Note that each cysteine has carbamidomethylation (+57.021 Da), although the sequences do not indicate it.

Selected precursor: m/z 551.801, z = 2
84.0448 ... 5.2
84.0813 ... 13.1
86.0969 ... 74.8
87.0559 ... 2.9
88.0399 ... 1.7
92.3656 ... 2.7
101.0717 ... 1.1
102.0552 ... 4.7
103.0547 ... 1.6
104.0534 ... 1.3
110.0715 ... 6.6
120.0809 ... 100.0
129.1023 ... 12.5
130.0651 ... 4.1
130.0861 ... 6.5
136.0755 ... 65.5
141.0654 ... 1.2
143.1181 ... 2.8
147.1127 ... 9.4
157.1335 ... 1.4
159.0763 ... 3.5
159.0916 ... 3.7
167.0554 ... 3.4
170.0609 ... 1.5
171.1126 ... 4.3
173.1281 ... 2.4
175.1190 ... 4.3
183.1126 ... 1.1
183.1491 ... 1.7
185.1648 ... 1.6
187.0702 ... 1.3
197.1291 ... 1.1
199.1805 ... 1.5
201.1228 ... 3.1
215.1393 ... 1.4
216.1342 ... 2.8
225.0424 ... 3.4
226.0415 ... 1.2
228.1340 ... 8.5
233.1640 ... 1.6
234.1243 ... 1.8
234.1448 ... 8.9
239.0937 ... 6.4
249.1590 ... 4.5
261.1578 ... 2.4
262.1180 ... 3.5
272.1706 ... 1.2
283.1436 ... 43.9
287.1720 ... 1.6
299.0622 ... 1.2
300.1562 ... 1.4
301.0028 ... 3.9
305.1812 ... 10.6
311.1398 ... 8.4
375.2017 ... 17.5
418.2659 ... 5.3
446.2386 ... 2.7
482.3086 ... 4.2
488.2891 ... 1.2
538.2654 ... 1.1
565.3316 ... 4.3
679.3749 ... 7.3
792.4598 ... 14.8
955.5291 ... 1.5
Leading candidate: FYLNFLASK (confidence 99%)
PTMs: none | Chemical formula: C55H79N11O13 | Intensity explained: 83% | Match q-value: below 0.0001 | Precursor neutral mass: 1101.587 Da
Ion assignments: y1 +K (147.1127), y2 +S (234.1448), y3 +A (305.1812), y4 +L (418.2659), y5 +F (565.3316), y6 +N (679.3749), y7 +L (792.4598), y8 +Y (955.5291), b2 +FY (311.1398), b4 +LN (538.2654), y1-H2O (129.1023), y1-NH3 (130.0861), y2-H2O (216.1342), y3-H2O (287.1720), y4-NH3^2 (201.1228), a2 (283.1436), AS-H2O internal (141.0654), AS internal (159.0763), LN internal (228.1340), FL-CO internal (233.1640), NF-CO internal (234.1243), FL internal (261.1578), NF internal (262.1180), LNF internal (375.2017), NFLA internal (446.2386), LNFL internal (488.2891), K-NH3 immonium (84.0813), L/I immonium (86.0969), N immonium (87.0559), F immonium (120.0809), Y immonium (136.0755)

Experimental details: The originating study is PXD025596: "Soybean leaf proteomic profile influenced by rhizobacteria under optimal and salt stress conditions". Source organism: Glycine max. Leaf protein extracted with a plant total protein kit after methanol/acetone washes, tryptic digestion, shotgun LC-MS/MS on Orbitrap, Mascot search against soybean RefSeq. The sample: material: leaf; setting: growth chamber, vermiculite; time: 28 days after planting. The protease here was trypsin. Mass spectrometer used: Q Exactive HF.